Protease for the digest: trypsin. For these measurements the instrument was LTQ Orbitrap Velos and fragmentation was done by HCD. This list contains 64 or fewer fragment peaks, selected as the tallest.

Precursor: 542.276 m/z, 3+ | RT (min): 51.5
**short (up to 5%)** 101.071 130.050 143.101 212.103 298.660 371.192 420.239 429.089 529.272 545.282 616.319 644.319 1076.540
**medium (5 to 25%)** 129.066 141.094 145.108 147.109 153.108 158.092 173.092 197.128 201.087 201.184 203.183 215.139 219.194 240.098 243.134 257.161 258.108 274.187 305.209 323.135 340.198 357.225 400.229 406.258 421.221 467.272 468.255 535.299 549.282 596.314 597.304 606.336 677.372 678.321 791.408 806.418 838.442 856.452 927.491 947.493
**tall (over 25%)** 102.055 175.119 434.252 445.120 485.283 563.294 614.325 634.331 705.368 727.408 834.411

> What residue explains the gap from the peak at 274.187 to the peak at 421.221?
A residue mass of 147.035, that of methionine (M) with oxidation, matches the observed gap of 147.034.

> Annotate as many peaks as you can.
175.119 -> y1+, 274.187 -> y2+, 421.221 -> y3+, 549.282 -> y4+, 678.321 -> y5+, 791.408 -> y6+, 434.252 -> b1+, 563.294 -> b2+, 634.331 -> b3+, 705.368 -> b4+, 834.411 -> b5+, 947.493 -> b6+, 1076.540 -> b7+, 158.092 -> y1-NH3+, 257.161 -> y2-NH3+, 357.225 -> y3-CH4SO+, 485.283 -> y4-CH4SO+, 614.325 -> y5-CH4SO+, 727.408 -> y6-CH4SO+, 856.452 -> y7-CH4SO+, 927.491 -> y8-CH4SO+, 545.282 -> b2-H2O+, 616.319 -> b3-H2O+, 406.258 -> a1+, 535.299 -> a2+, 606.336 -> a3+, 677.372 -> a4+, 806.418 -> a5+, 173.092 -> internal EA-CO, 201.087 -> internal EA, 215.139 -> internal EI-CO, 240.098 -> internal EQ-H2O, 243.134 -> internal EI, 258.108 -> internal EQ, 371.192 -> internal IEQ, 101.071 -> imm(Q), 102.055 -> imm(E), 305.209 -> whole tag

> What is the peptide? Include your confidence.
[+304.2054]-EEAAEIEQM[+15.9949]VR
P(correct): 99%

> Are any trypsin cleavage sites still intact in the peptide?
No missed cleavages.

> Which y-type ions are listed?
y1, y2, y3, y4, y5 and y6.

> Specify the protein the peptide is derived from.
DNA polymerase lambda (Poll, Q5RKI3, Rattus norvegicus), residues 388 to 398.

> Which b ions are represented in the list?
b1, b2, b3, b4, b5, b6 and b7.